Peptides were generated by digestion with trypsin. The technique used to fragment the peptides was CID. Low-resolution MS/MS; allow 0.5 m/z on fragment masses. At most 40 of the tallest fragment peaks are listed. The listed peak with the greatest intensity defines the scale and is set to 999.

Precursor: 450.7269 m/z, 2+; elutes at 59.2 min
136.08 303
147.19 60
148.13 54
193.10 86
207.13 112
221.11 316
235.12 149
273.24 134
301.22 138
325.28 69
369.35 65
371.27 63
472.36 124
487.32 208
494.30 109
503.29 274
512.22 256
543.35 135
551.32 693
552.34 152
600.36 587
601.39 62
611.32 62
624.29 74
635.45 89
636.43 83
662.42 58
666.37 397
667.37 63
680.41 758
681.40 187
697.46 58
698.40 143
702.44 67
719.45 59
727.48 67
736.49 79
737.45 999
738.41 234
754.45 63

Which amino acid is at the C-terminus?
K (lysine).

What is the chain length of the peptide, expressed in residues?
8 residues.

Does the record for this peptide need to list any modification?
None to report.

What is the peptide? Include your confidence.
YGEGYALK
Probability correct: 99%

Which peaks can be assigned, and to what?
737.45 (y7), 680.41 (y6), 551.32 (y5), 221.11 (b2), 738.41 (y7 isotope), 681.40 (y6 isotope), 552.34 (y5 isotope), 494.30 (y4), 193.10 (a2), 736.49 (b7-H2O), 369.35 (y7++), 754.45 (b7), 147.19 (y1), 719.45 (y7-H2O), 662.42 (y6-H2O)

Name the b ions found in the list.
b2 and b7.

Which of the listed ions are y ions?
y1, y4, y5, y6 and y7.